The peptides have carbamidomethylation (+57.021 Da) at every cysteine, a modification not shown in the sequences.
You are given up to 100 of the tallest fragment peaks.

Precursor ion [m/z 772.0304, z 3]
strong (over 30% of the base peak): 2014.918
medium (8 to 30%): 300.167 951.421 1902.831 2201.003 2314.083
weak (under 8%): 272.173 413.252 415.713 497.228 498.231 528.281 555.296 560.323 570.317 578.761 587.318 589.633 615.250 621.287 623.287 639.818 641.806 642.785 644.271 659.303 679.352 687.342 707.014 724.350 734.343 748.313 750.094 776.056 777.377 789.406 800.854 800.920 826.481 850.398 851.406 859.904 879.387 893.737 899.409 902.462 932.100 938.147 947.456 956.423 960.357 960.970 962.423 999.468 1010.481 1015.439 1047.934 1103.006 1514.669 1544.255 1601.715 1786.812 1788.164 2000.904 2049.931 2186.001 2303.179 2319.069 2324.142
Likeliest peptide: IWLDSVSCQGHEPAIWQCK (prob. 90%)
Calculated mass: 2313.0671 Da; Bond coverage: 8 of 18; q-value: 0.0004; Taxon: Homo sapiens; Specificity: one end was not made by the enzyme; Order not shown by the fragments: S7-E12, P13-I15, W16-K19
Peak labels:
a2: 272.173
b2: 300.167
b3: 413.252
b4: 528.281
y4: 621.287
y18+++: 734.343
y13++: 800.854
y14++: 850.398
y7: 902.462
y16++: 951.421
y15: 1786.812
y17: 2014.918
y18: 2201.003
prec: 2314.083

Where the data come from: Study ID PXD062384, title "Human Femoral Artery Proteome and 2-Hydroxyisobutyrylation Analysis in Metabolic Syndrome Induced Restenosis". Taxonomy: Homo sapiens. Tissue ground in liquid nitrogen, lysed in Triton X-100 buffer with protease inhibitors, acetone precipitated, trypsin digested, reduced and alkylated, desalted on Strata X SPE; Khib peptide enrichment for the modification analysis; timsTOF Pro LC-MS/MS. Digestion of the proteins employed trypsin. Measurements were performed with timsTOF Pro as the instrument. Where isotope peaks gave a fragment's charge, it was converted to its singly charged m/z.